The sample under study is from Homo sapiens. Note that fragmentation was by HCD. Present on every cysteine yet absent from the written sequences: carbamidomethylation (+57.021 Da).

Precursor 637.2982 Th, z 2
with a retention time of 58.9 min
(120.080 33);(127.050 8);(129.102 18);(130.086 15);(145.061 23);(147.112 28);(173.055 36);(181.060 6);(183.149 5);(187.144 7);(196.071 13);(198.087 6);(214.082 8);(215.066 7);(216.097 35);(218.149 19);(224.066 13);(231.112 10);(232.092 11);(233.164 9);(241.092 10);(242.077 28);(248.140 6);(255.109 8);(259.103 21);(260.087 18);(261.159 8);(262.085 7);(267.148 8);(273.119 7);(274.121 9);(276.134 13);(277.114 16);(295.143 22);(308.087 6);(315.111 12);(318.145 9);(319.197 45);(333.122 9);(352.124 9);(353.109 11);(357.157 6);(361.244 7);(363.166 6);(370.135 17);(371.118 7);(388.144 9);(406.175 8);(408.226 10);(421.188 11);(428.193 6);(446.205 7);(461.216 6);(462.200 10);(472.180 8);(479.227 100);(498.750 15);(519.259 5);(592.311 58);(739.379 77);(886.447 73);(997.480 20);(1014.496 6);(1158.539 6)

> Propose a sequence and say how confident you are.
{"N(+0.98)GSQFFICTAK": 0.99}

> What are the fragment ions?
{"immonium F": 120.08, "y1-H2O": 129.10, "y1-NH3": 130.09, "a2": 145.06, "y1": 147.11, "b2": 173.06, "int(SQ-H2O)": 198.09, "int(SQ)": 216.10, "y2": 218.15, "a3": 232.09, "int(FI-CO)": 233.16, "b3-H2O": 242.08, "int(QF-CO)": 248.14, "int(GSQ-H2O)": 255.11, "b3": 260.09, "int(FI)": 261.16, "int(CT)": 262.09, "int(FF-CO)": 267.15, "int(GSQ)": 273.12, "int(IC)": 274.12, "int(QF)": 276.13, "int(FF)": 295.14, "int(CTA-H2O)": 315.11, "y3": 319.20, "int(CTA)": 333.12, "int(SQF)": 363.17, "b4-H2O": 370.14, "b4-NH3": 371.12, "b4": 388.14, "int(FFI)": 408.23, "int(FIC)": 421.19, "int(ICTA)": 446.21, "y4-H2O": 461.22, "y4-NH3": 462.20, "y4": 479.23, "y8-H2O^2": 498.75, "y5": 592.31, "y6": 739.38, "y7": 886.45, "y8-NH3": 997.48, "y8": 1014.50}

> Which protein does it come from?
Peptidyl-prolyl cis-trans isomerase A-like 4G (PPIAL4G, P0DN37), residues 108 to 118 (not unique: other genes encoding it, 2).

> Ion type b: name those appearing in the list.
b2, b3 and b4.

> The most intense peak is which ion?
For m/z 479.227, the assignment is y4: the last 4 residues (CTAK), charge 1+.